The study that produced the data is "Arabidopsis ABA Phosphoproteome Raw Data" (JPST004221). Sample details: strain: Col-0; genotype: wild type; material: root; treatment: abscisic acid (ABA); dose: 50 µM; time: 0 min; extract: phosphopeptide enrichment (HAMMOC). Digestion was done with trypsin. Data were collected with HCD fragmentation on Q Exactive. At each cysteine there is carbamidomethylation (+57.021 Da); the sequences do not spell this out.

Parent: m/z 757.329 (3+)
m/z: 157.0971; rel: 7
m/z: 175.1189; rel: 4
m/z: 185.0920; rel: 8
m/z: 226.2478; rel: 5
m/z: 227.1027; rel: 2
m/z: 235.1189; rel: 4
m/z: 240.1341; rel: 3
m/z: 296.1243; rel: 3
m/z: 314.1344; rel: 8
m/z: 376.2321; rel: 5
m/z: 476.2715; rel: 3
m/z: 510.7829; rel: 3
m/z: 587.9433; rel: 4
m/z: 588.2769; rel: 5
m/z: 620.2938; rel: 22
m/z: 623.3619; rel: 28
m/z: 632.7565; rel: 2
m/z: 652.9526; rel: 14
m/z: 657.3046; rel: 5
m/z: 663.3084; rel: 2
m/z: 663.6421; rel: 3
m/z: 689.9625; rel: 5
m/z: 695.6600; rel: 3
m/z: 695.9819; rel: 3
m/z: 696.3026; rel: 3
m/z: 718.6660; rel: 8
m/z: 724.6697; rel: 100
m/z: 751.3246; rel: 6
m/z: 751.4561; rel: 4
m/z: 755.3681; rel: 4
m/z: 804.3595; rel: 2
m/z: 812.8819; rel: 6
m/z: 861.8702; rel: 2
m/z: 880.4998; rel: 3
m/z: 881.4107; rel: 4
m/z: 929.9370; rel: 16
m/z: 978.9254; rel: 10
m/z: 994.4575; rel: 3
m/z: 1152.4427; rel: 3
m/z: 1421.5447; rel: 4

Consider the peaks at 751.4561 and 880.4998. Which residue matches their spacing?
Between the peaks lies a gap of 129.0437, matching glutamate (E), for which the residue mass is 129.0426.

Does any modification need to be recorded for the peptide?
Yes, as follows: phosphorylation on S12.

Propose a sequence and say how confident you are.
SPEPHDSSEADS(ph)AEKPTHIR (0.98)

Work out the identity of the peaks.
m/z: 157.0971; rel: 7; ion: a2
m/z: 175.1189; rel: 4; ion: y1
m/z: 185.0920; rel: 8; ion: b2
m/z: 226.2478; rel: 5; ion: ?
m/z: 227.1027; rel: 2; ion: internal-PE
m/z: 235.1189; rel: 4; ion: internal-PH
m/z: 240.1341; rel: 3; ion: ?
m/z: 296.1243; rel: 3; ion: b3-H2O
m/z: 314.1344; rel: 8; ion: b3
m/z: 376.2321; rel: 5; ion: y6²⁺
m/z: 476.2715; rel: 3; ion: y8²⁺
m/z: 510.7829; rel: 3; ion: y9-H3PO4²⁺
m/z: 587.9433; rel: 4; ion: ?
m/z: 588.2769; rel: 5; ion: ?
m/z: 620.2938; rel: 22; ion: ?
m/z: 623.3619; rel: 28; ion: y5
m/z: 632.7565; rel: 2; ion: ?
m/z: 652.9526; rel: 14; ion: y17³⁺
m/z: 657.3046; rel: 5; ion: ?
m/z: 663.3084; rel: 2; ion: ?
m/z: 663.6421; rel: 3; ion: ?
m/z: 689.9625; rel: 5; ion: ?
m/z: 695.6600; rel: 3; ion: ?
m/z: 695.9819; rel: 3; ion: ?
m/z: 696.3026; rel: 3; ion: ?
m/z: 718.6660; rel: 8; ion: ?
m/z: 724.6697; rel: 100; ion: precursor-H3PO4³⁺
m/z: 751.3246; rel: 6; ion: precursor-H2O³⁺
m/z: 751.4561; rel: 4; ion: y6
m/z: 755.3681; rel: 4; ion: y14-H3PO4²⁺
m/z: 804.3595; rel: 2; ion: y14²⁺
m/z: 812.8819; rel: 6; ion: y15-H3PO4²⁺
m/z: 861.8702; rel: 2; ion: y15²⁺
m/z: 880.4998; rel: 3; ion: y7
m/z: 881.4107; rel: 4; ion: y16-H3PO4²⁺
m/z: 929.9370; rel: 16; ion: y17-H3PO4²⁺
m/z: 978.9254; rel: 10; ion: y17²⁺
m/z: 994.4575; rel: 3; ion: y18-H3PO4²⁺
m/z: 1152.4427; rel: 3; ion: b11
m/z: 1421.5447; rel: 4; ion: b14-H3PO4